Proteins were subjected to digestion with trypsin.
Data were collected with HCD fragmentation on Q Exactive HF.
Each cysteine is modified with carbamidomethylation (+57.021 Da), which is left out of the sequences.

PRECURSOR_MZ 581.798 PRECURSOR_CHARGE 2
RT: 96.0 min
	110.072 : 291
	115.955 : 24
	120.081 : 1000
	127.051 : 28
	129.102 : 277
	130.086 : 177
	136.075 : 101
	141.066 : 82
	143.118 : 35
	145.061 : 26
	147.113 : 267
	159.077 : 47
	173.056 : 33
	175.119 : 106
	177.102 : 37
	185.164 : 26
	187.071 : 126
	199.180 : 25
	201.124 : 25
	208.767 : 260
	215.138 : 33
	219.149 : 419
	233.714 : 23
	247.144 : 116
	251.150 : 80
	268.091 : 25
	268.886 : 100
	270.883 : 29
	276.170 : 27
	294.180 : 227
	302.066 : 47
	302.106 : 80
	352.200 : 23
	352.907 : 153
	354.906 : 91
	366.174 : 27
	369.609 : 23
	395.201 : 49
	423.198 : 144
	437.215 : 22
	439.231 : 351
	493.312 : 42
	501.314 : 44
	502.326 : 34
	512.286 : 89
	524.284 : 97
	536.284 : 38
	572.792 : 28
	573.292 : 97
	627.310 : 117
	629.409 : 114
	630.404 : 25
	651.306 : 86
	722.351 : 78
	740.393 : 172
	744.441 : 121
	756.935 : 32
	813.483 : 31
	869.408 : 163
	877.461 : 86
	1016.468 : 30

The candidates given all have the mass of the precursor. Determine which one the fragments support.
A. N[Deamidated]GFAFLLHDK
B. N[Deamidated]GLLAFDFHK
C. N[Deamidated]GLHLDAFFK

C, namely N[Deamidated]GLHLDAFFK.

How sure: very strong
Assignments: imm H at 110.072 | imm F at 120.081 | y1-H2O at 129.102 | y1-NH3 at 130.086 | a2 at 145.061 | y1 at 147.113 | DA-CO internal at 159.077 | b2 at 173.056 | DA internal at 187.071 | LH internal at 251.150 | y2-H2O at 276.170 | y2 at 294.180 | HLD internal at 366.174 | a4 at 395.201 | b4 at 423.198 | HLDA internal at 437.215 | y7++ at 439.231 | y4 at 512.286 | y9++ at 524.284 | b5 at 536.284 | prec-H2O++ at 572.792 | prec-NH3++ at 573.292 | y5 at 627.310 | b6 at 651.306 | b7 at 722.351 | y6 at 740.393 | b8 at 869.408 | y7 at 877.461 | b9 at 1016.468